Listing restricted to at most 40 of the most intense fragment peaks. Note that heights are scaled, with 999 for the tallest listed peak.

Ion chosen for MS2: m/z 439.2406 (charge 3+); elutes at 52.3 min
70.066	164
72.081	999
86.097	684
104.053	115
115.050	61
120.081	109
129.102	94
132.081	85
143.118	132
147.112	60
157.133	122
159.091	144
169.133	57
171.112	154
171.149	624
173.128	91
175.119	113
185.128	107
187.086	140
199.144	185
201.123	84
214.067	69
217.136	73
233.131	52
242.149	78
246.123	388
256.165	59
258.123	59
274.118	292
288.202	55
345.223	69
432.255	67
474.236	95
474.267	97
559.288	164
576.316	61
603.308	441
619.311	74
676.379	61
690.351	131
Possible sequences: {"VVGLAWANDSKR": 0.99}
Elemental formula: C58H94N18O17; Monoisotopic mass: 1314.7044 Da; Mass error: -3.4 ppm; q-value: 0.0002; Organism: Cryptococcus neoformans; Residues the ladder does not order: A5-W6, N8-K11
Interpreted peaks: V immonium (72.081) | L/I immonium (86.097) | internal GL-CO (143.118) | internal LA-CO (157.133) | W immonium (159.091) | internal GL (171.112) | a2 (171.149) | y1 (175.119) | internal LA (185.128) | b2 (199.144) | internal GLA (242.149) | b3 (256.165) | internal AW (258.123) | y8^2 (474.236) | y10^2 (559.288) | y5 (619.311) | y6 (690.351)

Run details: The sample analysed here came from Cryptococcus neoformans VNI. The sample: strain: clinical isolate 2807 (VNI); material: cytoplasmic protein extract of yeast cells; medium: minimal medium. The sample was digested using trypsin. Spectra from Q Exactive HF.